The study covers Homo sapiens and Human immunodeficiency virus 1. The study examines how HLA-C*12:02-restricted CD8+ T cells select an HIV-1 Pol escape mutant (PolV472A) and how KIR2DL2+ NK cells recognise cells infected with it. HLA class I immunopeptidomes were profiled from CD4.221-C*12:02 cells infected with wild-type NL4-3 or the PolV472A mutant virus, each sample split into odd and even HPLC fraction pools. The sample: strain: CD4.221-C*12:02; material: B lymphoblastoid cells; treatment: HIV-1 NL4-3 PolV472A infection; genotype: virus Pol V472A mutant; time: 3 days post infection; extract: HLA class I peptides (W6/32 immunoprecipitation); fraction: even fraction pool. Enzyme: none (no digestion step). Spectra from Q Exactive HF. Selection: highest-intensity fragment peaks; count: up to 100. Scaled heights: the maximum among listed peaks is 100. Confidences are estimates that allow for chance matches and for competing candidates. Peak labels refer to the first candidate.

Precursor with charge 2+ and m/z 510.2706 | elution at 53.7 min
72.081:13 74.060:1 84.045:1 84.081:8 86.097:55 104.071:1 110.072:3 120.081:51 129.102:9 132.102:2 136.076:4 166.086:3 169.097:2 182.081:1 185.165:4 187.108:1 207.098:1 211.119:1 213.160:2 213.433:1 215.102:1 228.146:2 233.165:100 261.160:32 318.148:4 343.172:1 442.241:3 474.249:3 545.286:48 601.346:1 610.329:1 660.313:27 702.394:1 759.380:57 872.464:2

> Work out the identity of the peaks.
318.148 [y3], 474.249 [y4], 545.286 [y5], 660.313 [y6], 759.380 [y7], 872.464 [y8], 261.160 [b2], 702.394 [b6], 233.165 [a2], 169.097 [int. PA], 185.165 [int. IV-CO], 187.108 [int. VD-CO], 213.160 [int. IV], 215.102 [int. VD], 228.146 [int. AR], 343.172 [int. DAR], 442.241 [int. VDAR], 72.081 [immonium V], 86.097 [immonium L/I], 120.081 [immonium F]

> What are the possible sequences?
FIVDARPAM (99%)

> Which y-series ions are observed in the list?
y3, y4, y5, y6, y7 and y8.

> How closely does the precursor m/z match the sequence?
Expected m/z 510.2708; deviation -0.3 ppm.